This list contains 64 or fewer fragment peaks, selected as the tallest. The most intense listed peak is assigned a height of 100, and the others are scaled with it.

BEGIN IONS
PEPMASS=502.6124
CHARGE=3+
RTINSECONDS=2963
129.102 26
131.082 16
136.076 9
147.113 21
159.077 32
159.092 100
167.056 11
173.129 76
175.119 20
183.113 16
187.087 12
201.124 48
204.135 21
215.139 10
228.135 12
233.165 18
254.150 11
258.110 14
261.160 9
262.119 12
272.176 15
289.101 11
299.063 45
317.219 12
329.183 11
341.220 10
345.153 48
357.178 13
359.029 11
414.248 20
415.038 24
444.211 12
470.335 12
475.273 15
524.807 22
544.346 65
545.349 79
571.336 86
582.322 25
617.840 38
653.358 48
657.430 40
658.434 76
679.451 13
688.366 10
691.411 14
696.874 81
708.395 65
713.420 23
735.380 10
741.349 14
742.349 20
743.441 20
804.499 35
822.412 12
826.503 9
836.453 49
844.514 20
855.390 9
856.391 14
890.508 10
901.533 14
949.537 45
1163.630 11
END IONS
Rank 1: ISAADVLQHPWLR
Confidence: 0.99
Modified residues: none | Formula: C69H108N20O18 | Error: +0.2 ppm | Matched intensity: 49% | Bonds covered: 10 of 12 | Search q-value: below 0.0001 | Measured neutral mass: 1504.815 Da
Fragment ions: 131.08 [internal-SA-CO], 159.08 [internal-SA], 159.09 [imm W], 173.13 [a2], 175.12 [y1], 183.11 [b2-H2O], 201.12 [b2], 254.15 [b3-H2O], 258.11 [internal-AAD], 341.22 [internal-VLQ], 357.18 [internal-AADV], 475.27 [y7(2+)], 524.81 [y8(2+)], 571.34 [y4], 582.32 [y9(2+)], 617.84 [y10(2+)], 653.36 [y11(2+)], 688.37 [y12-NH3(2+)], 696.87 [y12(2+)], 708.40 [y5], 836.45 [y6], 949.54 [y7], 1163.63 [y9]

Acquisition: This sample is of Arabidopsis thaliana origin. Label-free proteomics of Arabidopsis seedlings overexpressing AtYchF1 or AtRPS7 in their respective knockdown mutant backgrounds. Lines expressing interaction-deficient mutant forms are included to assess the functional significance of the YchF1–RPS7 interaction, with Columbia wild type as a control. Total protein from 11-day-old whole seedlings, chloroform-methanol precipitation, urea lysis, DTT/iodoacetamide, overnight tryptic digestion, C18 desalting; label-free LC-MS/MS on an Orbitrap Fusion Lumos. Experimental condition: material: whole seedlings; time: 11 days old. The sample was digested using trypsin. Fragment spectra were generated by HCD and measured on Orbitrap Fusion Lumos.